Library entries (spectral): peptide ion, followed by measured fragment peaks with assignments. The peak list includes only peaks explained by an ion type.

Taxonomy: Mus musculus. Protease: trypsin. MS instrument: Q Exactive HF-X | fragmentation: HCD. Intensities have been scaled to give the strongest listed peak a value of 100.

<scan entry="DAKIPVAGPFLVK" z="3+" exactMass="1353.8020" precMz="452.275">
<mz>120.081 129.102 147.112 246.179 302.196 315.169 358.210 410.239 428.250 506.331 525.301 603.384 624.374 660.415 731.440</mz>
<int>28 32 17 15 25 12 22 22 100 17 53 26 16 28 56</int>
<ann>"imm. F" "y1-H2O" "y1" "y2" "y5++" "b3" "int PFL" "b4-H2O" "b4" "y4" "b5" "y5" "b6" "y6" "y7"</ann>
</scan>
Match confidence: 0.99

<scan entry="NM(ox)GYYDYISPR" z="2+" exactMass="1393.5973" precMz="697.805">
<mz>136.076 175.119 198.087 262.085 272.171 319.107 359.203 472.288 635.352 750.378 913.442 1076.501 1133.525</mz>
<int>100 15 19 55 24 23 41 18 53 39 68 24 77</int>
<ann>"imm. Y" "y1" "b2-CH4SO" "b2" "y2" "b3" "y3" "y4" "y5" "y6" "y7" "y8" "y9"</ann>
</scan>
Match confidence: 0.99

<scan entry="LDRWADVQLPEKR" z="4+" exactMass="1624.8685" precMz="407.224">
<mz>159.092 175.119 228.135 265.158 303.214 376.725 377.218 504.935 512.279 528.295 529.312 642.397 753.422 757.368 770.455</mz>
<int>5 18 7 25 29 6 6 5 5 5 100 26 6 13 9</int>
<ann>"imm. W" "y1" "int VQ" "y4++" "y2" "y6-H2O++" "y6-NH3++" "y12+++" "y4-NH3" "y9++" "y4" "y5" "y6-NH3" "b6" "y6"</ann>
</scan>
Match confidence: 0.99

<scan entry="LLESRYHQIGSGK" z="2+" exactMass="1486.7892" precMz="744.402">
<mz>129.102 130.087 136.076 147.113 199.179 204.134 227.174 291.165 348.187 461.273 514.270 514.765 566.795 599.326 735.399 735.888 899.473 1027.532 1140.613</mz>
<int>100 16 23 27 14 36 14 16 49 28 23 12 18 13 22 36 25 22 21</int>
<ann>"y1-H2O" "y1-NH3" "imm. Y" "y1" "a2" "y2" "b2" "y3" "y4" "y5" "b8++" "y9-NH3++" "y10++" "b10++" "precursor-H2O++" "precursor-NH3++" "b7" "b8" "b9"</ann>
</scan>
Match confidence: 0.99